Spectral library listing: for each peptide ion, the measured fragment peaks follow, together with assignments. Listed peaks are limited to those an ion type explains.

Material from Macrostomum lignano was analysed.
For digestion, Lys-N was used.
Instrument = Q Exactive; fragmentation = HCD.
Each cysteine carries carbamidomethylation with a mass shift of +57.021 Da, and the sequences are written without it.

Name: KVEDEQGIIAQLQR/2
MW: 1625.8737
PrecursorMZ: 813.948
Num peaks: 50
101.072 9 imm(Q)
101.108 22 a1
158.093 6 y1-NH3
175.119 51 y1
200.176 14 a2
210.161 17 b2-H2O
211.145 12 b2-NH3
227.067 6 int(ED-H2O)
228.171 28 b2
229.119 6 int(VE)
245.077 11 int(ED)
258.109 6 int(EQ)
286.151 10 y2-NH3
303.178 23 y2
313.187 6 int(IAQ)
339.203 21 b3-H2O
344.146 7 int(VED)
356.109 7 int(EDE-H2O)
357.214 31 b3
373.135 8 int(DEQ)
374.119 8 int(EDE)
399.236 7 y3-NH3
416.262 28 y3
454.230 8 b4-H2O
472.241 40 b4
502.179 6 int(EDEQ)
544.321 27 y4
573.289 7 a5
583.273 10 b5-H2O
601.286 12 b5
615.358 76 y5
728.443 79 y6
729.343 11 b6
786.364 6 b7
804.942 9 precursor-H2O++
805.436 22 precursor-NH3++
841.526 23 y7
871.452 8 a8
898.548 100 y8
899.448 19 b8
1009.583 13 y9-NH3
1012.532 11 b9
1026.607 53 y9
1137.641 6 y10-H2O
1155.649 51 y10
1270.676 44 y11
1381.709 9 y12-H2O
1382.707 9 y12-H2O 13C
1399.719 67 y12
1498.788 26 y13
Chance of being right: 0.99